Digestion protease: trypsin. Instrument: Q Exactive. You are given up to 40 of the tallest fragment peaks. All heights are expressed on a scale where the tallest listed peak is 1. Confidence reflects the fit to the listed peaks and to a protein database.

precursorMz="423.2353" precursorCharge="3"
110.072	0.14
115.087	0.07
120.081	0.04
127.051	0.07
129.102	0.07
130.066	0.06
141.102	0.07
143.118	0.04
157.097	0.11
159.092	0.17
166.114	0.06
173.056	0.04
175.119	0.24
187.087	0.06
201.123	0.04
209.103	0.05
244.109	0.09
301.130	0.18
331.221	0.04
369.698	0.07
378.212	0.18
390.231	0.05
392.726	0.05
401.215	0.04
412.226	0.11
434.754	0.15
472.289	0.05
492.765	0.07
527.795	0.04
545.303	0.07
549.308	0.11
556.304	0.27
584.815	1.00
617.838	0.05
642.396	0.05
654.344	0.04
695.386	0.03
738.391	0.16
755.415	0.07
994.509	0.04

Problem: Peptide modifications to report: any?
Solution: No modifications to list.

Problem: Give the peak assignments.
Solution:
| m/z | ion |
|---|---|
| 175.119 | y1 |
| 401.215 | y3 |
| 755.415 | y6 |
| 378.212 | y6^2 |
| 434.754 | y7^2 |
| 527.795 | y8^2 |
| 556.304 | y9^2 |
| 584.815 | y10^2 |
| 157.097 | b2 |
| 738.391 | y6-NH3 |
| 369.698 | y6-NH3^2 |
| 129.102 | a2 |
| 244.109 | int GW |
| 301.130 | int GGW |
| 159.092 | Imm-W |

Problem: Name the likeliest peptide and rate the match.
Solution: VGGWLPTRPER 99%

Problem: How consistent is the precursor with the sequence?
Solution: theoretical_mz=423.2350; error=+0.6 ppm.

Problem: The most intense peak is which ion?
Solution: The peak at m/z 584.815 is y10^2: the last 10 residues (GGWLPTRPER), charge 2+.